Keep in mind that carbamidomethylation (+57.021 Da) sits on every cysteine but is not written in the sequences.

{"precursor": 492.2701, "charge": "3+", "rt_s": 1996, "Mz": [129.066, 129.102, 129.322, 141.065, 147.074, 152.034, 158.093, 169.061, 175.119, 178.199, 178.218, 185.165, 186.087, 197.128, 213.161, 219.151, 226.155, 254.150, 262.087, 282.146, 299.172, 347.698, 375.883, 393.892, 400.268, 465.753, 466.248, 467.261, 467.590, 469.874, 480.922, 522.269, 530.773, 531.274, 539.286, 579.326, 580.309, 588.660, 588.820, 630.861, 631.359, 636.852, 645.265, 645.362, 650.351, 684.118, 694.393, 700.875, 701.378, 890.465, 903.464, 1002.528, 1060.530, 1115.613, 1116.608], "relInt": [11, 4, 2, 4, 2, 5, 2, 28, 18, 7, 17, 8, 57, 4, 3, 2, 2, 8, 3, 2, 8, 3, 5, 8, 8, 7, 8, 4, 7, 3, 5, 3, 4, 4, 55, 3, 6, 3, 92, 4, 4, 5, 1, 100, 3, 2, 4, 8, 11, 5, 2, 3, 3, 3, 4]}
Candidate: GQIVFMNREPKR [99%]
Formula: C64H107N21O17S; Mass error: +0.7 ppm; Bonds covered: 6 of 11; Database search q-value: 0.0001; Observed mass: 1473.788 Da; Stretches of unproven order: G1-Q2, M6-E9, P10-K11
Peak labels: 158.093 -> a2 | 169.061 -> b2-NH3 | 175.119 -> y1 | 185.165 -> IV-CO internal | 186.087 -> b2 | 213.161 -> IV internal | 226.155 -> PK internal | 282.146 -> b3-NH3 | 299.172 -> b3 | 400.268 -> y3 | 465.753 -> y7^2 | 530.773 -> y8-NH3^2 | 531.274 -> y8-NH3^2 13C | 539.286 -> y8^2 | 580.309 -> y9-NH3^2 | 588.820 -> y9^2 | 636.852 -> y10-NH3^2 | 645.362 -> y10^2 | 700.875 -> y11-NH3^2 | 701.378 -> y11-NH3^2 13C | 1060.530 -> y8-NH3

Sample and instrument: The biological source of the sample is Macaca mulatta. Cleavage enzyme: trypsin. Run on Orbitrap Fusion Lumos, fragmented with HCD.